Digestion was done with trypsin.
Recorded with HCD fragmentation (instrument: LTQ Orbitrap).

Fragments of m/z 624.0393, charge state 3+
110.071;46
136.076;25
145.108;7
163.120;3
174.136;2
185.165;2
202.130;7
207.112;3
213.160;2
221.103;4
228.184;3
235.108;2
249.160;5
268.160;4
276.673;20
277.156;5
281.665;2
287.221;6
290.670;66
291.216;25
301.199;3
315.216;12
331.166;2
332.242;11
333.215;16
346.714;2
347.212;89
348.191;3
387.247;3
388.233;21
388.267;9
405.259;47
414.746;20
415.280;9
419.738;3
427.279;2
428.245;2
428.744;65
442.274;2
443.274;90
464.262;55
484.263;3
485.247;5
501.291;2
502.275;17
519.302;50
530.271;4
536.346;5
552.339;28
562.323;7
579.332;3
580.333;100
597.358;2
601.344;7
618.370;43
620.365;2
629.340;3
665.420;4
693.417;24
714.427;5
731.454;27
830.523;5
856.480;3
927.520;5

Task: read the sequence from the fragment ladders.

The precursor has m/z 624.0393 and charge 3+, which gives a neutral mass of 1869.096 Da.

Take water plus a proton (19.018) as the start and read the y series from the C-terminus:
y1 291.216: +272.198 = K(+144.10)
y2 405.259: +114.043 = N
y3 519.302: +114.043 = N
y4 618.370: +99.068 = V
y5 731.454: +113.084 = L/I
y6 830.523: +99.069 = V
From the end of the y ladder to the whole peptide (MH+): 1039.58 = an open gap

b ladder from the N-terminus, baseline proton = 1.007:
b1 202.130: +201.123 = G with the terminal +144.10
b2 315.216: +113.086 = L/I
b3 443.274: +128.058 = Q
b4 580.333: +137.059 = H
b5 693.417: +113.084 = L/I
b6 856.480: +163.063 = Y
b7 927.520: +71.040 = A

Across the two ladders, b 927.520 to the complement of y 830.523: 113.07 = L/I

Peptide match (itraq4)-GLQHLYALVLVNNK(itraq4); calc. mass 1869.108 Da. Note that the steps do not separate L from I.

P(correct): 99%
Identified fragments:
  291.216 y(1)
  405.259 y(2)
  519.302 y(3)
  618.370 y(4)
  731.454 y(5)
  830.523 y(6)
  714.427 y(11)²⁺
  202.130 b(1)
  315.216 b(2)
  443.274 b(3)
  580.333 b(4)
  290.670 b(4)²⁺
  693.417 b(5)
  347.212 b(5)²⁺
  856.480 b(6)
  428.744 b(6)²⁺
  927.520 b(7)
  464.262 b(7)²⁺
  387.247 y(2)-H2O
  388.233 y(2)-NH3
  501.291 y(3)-H2O
  502.275 y(3)-NH3
  601.344 y(4)-NH3
  562.323 b(4)-H2O
  281.665 b(4)-H2O²⁺
  419.738 b(6)-H2O²⁺
  174.136 a(1)
  287.221 a(2)
  415.280 a(3)
  552.339 a(4)
  665.420 a(5)
  185.165 internal LV-CO
  207.112 internal YA-CO
  213.160 internal LV
  235.108 internal YA
  249.160 internal LY-CO
  277.156 internal LY
  348.191 internal LYA
  110.071 imm. H
  136.076 imm. Y
  145.108 cleaved tag